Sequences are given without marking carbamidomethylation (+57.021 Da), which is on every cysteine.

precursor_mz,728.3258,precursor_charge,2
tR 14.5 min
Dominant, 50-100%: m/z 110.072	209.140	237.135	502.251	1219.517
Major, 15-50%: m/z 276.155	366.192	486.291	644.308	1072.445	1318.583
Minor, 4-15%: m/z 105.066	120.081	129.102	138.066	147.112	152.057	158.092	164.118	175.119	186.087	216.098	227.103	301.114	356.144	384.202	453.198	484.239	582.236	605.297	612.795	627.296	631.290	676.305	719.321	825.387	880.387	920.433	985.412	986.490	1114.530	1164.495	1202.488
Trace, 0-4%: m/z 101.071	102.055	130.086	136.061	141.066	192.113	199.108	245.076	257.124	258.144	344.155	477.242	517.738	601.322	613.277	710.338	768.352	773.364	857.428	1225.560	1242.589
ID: HVFSCGYQNSTR (prob. 99%)
PTMs: only the fixed ones | Calculated monoisotopic mass: 1454.6361 Da | Bond coverage: 8 of 11 | Protein's organism: Homo sapiens | Residues the ladder does not order: G6-Y7, N9-T11
Fragment annotation: immonium Q = 101.071 | immonium H = 110.072 | immonium F = 120.081 | y1-NH3 = 158.092 | y1 = 175.119 | a2 = 209.140 | b2 = 237.135 | b3-H2O = 366.192 | b3 = 384.202 | y4 = 477.242 | b10-NH3^2+ = 582.236 | y5 = 605.297 | precursor-H2O^2+ = 719.321 | y7 = 825.387 | y8 = 985.412 | y9 = 1072.445 | y10-NH3 = 1202.488 | y10 = 1219.517 | y11 = 1318.583

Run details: Species of origin: Homo sapiens. Conditions of this sample: run type: fraction series; strain: Hep3B; material: cells; health: hepatocellular carcinoma; method: Q Exactive, data-dependent LC-MS/MS; fraction: fraction 4. Note that fragmentation was by HCD.